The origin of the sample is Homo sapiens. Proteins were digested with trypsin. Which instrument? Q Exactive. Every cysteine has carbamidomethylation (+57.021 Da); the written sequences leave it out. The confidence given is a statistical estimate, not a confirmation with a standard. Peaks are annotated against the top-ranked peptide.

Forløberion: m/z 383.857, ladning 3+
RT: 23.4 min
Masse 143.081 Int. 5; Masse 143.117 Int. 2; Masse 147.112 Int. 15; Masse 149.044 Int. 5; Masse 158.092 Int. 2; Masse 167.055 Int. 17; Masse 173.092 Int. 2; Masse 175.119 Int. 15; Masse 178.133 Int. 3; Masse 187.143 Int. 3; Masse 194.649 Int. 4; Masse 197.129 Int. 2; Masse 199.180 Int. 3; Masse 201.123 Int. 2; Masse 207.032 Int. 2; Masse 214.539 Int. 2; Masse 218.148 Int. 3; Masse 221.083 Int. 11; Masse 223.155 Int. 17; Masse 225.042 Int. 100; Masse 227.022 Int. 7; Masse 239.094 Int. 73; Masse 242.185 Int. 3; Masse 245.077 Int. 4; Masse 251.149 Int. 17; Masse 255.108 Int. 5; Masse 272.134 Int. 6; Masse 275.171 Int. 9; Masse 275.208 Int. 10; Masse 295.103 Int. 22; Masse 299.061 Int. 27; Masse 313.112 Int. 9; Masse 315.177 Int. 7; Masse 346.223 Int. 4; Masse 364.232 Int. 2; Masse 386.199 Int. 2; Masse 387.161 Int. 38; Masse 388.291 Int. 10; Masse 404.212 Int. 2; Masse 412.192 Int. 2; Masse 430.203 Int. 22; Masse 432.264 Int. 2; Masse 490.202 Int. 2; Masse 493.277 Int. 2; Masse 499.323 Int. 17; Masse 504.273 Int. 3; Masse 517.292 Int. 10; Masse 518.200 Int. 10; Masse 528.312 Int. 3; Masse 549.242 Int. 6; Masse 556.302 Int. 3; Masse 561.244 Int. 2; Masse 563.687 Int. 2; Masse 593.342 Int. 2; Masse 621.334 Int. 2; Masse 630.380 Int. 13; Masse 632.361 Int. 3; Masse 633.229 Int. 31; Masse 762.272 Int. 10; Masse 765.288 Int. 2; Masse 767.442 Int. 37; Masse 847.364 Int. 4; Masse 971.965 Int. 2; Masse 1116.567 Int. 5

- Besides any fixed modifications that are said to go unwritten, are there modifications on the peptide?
  No modifications to list.

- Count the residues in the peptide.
  It contains 9 residues.

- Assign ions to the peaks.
  147.11: y1, 275.21: y2, 388.29: y3, 194.65: y3++, 632.36: y5, 272.13: b2, 387.16: b3, 518.20: b4, 633.23: b5, 762.27: b6, 499.32: y4-H2O, 255.11: b2-NH3

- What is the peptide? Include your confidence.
  DRDMDELKK
Confidence: 0.99

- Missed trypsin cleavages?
  2, namely after R2 and K8.

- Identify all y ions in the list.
  y1, y2, y3 and y5.

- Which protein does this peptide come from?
  Sodium/potassium-transporting ATPase subunit alpha-1 (ATP1A1, P05023), residues 29 to 37.